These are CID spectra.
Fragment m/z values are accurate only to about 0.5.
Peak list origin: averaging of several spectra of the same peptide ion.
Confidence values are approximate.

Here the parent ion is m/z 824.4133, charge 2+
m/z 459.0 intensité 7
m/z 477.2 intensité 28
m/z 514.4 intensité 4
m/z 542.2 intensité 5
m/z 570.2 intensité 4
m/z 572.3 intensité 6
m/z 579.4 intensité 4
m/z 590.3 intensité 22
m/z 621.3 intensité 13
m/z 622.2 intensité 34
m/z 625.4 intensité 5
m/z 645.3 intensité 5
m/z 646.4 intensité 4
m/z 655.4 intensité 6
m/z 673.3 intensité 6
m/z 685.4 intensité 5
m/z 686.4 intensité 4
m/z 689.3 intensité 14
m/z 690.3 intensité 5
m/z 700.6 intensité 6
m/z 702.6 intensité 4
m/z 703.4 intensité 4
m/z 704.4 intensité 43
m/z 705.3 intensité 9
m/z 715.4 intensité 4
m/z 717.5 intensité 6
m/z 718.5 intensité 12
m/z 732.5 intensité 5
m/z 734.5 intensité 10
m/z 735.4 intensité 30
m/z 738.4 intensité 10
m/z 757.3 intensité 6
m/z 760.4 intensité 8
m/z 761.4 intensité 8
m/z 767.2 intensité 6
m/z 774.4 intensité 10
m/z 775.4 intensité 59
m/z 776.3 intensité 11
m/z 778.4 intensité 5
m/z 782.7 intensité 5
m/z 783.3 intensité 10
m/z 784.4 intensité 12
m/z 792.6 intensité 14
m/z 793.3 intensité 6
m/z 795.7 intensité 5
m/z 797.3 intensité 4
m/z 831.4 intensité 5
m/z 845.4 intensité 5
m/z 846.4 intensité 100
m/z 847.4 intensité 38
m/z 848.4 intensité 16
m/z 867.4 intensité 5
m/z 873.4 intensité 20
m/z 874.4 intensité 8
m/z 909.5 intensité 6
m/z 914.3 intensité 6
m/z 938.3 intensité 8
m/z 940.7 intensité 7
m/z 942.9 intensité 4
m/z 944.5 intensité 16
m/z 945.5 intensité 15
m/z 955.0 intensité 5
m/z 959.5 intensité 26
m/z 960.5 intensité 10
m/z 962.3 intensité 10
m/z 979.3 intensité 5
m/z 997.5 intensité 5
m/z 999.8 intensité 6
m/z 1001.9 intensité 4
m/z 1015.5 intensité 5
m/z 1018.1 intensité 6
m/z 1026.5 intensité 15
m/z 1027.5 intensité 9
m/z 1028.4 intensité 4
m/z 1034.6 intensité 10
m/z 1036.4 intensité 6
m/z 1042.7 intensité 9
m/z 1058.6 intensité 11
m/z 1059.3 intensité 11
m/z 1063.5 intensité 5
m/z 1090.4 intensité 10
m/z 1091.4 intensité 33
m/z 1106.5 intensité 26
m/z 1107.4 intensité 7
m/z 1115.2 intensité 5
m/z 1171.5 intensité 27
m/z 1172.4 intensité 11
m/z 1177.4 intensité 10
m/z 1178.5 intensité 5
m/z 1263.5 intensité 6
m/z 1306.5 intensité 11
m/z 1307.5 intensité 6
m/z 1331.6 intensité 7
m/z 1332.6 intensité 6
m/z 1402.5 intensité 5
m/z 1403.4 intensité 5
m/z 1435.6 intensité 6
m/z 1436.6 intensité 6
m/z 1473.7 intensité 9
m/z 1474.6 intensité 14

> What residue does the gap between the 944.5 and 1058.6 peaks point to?
The observed gap, 114.1, agrees with the residue mass of asparagine (N), 114.0.

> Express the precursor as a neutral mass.
Neutral mass: 1646.812 Da; formula: (m/z − 1.00728) × 2.

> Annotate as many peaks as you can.
y8 = 846.4, y7 = 775.4, y6 = 704.4, y8 13C = 847.4, y4 = 477.2, b11 = 1171.5, y10 = 1106.5, y9 = 959.5, y5 = 590.3, b8 = 873.4, b9 = 944.5, b6 = 689.3, b7-H2O = 784.4, y13++ = 718.5, y7 13C = 776.3, b10 = 1058.6, b11 13C = 1172.4, y12 = 1306.5, a7 = 774.4, y9 13C = 960.5, y6 13C = 705.3, b14 = 1473.7, b8 13C = 874.4, y10 13C = 1107.4, b12 = 1331.6, y12 13C = 1307.5, y5-H2O = 572.3, y13 = 1435.6, b12 13C = 1332.6, y13 13C = 1436.6, a8 = 845.4, b6 13C = 690.3, b5 = 542.2

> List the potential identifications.
1. IVEEAM[Oxidation]IAANIC[Carbamidomethyl]AAR - 0.99

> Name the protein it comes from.
Exoribonuclease 2 (rnb, P30850), residues 388 to 402.

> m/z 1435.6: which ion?
Peak m/z 1435.6 -> y13: the last 13 residues (EEAMIAANICAAR), charge 1+.